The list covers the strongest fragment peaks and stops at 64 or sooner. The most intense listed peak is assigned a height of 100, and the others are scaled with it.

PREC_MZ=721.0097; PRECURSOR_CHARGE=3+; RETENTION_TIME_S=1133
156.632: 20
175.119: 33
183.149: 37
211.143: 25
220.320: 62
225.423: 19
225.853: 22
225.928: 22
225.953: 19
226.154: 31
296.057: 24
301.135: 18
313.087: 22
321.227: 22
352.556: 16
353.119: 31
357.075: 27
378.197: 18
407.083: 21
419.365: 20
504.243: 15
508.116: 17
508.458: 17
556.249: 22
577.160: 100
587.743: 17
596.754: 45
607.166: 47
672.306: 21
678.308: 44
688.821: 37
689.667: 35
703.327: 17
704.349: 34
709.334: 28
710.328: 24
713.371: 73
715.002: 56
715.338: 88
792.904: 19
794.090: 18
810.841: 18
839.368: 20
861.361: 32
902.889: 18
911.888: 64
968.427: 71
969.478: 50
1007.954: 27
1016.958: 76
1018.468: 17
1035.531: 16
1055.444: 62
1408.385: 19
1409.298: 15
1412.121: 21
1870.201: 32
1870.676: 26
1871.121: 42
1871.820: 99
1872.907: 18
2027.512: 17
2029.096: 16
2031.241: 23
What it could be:
1) KPLTTSGFHHSEEGTSSSGSK, 0.99
PTMs: none
Theoretical neutral mass: 2160.0083 Da
Precursor mass error: -0.5 ppm
Backbone bonds with an ion: 11 of 20
From protein: Centrosomal protein of 170 kDa (CEP170, Q5SW79)
Location: 561-581
Species: Homo sapiens
Peak identities: 226.154 (b2), 321.227 (b3-H2O), 378.197 (y4), 587.743 (y12-H2O++), 596.754 (y12++), 678.308 (y20+++), 710.328 (y8), 715.002 (precursor-H2O+++), 715.338 (precursor-NH3+++), 810.841 (y16++), 839.368 (y9), 861.361 (y17++), 902.889 (y18-H2O++), 911.888 (y18++), 1007.954 (b20++), 1016.958 (y20++), 1055.444 (y11)

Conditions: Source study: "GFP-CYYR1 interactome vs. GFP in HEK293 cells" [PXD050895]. organism=Homo sapiens. Recorded for this sample: strain: HEK293; material: cell lysate; extract: GFP-Trap affinity pull-down. Digestion: trypsin. Note that the data were acquired on Q Exactive HF-X with HCD fragmentation.